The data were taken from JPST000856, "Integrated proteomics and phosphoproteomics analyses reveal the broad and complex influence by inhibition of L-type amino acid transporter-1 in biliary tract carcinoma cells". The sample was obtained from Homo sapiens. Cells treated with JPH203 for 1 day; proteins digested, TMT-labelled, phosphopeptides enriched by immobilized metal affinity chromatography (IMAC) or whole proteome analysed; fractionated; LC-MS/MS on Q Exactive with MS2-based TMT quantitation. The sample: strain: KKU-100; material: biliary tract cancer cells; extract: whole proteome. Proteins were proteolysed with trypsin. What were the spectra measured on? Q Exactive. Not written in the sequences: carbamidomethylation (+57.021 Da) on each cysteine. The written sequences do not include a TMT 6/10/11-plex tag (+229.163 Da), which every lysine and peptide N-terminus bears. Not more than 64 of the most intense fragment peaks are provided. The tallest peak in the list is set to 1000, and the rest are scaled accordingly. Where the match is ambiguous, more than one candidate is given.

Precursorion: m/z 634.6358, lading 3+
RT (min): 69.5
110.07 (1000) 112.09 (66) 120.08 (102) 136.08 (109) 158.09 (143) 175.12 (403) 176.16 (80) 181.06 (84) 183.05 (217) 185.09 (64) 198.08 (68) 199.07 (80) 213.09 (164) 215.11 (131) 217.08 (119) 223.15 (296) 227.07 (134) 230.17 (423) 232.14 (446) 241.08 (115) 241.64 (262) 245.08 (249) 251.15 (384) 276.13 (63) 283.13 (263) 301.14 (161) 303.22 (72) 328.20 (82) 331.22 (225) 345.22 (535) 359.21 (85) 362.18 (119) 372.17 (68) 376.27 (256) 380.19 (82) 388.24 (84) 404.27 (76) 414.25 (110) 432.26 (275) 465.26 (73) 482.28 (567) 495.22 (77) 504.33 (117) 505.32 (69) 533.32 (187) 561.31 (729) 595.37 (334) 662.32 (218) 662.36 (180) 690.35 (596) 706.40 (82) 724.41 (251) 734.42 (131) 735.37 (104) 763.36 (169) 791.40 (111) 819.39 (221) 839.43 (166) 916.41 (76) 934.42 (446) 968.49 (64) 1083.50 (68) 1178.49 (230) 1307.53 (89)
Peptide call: TTEEEDEDELHIGR
Confidence in the match: almost certain, 99%
Other candidates: nothing close
Chemical formula: C75[13C]4H125N20[15N]O33
Calculated mass: 1900.8853 Da
Precursor error: +0.1 ppm
Share of listed intensity explained: 75%
Cleavages seen: 13 of 13
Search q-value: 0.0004
From protein: Low-density lipoprotein receptor-related protein 8 (LRP8, Q14114)
Position in protein: 869-882
Observed mass: 1900.886 Da
Order not shown by the fragments: none
Identified fragments:
110.07 → Imm-H
112.09 → Imm-R-NH3
158.09 → y1-NH3
175.12 → y1
215.11 → y2-NH3
217.08 → int ED-CO
223.15 → int LH-CO
227.07 → int ED-H2O
230.17 → cleaved tag
232.14 → y2
241.64 → y4^2
245.08 → int ED
251.15 → int LH
303.22 → a1
328.20 → y3-NH3
331.22 → b1
345.22 → y3
380.19 → int ELH
404.27 → a2
414.25 → b2-H2O
432.26 → b2
465.26 → y4-NH3
482.28 → y4
495.22 → int DELH
533.32 → a3
561.31 → b3
595.37 → y5
690.35 → b4
706.40 → y6-H2O
724.41 → y6
791.40 → a5
819.39 → b5
839.43 → y7
916.41 → b6-H2O
934.42 → b6
1083.50 → y9
1178.49 → b8
1307.53 → b9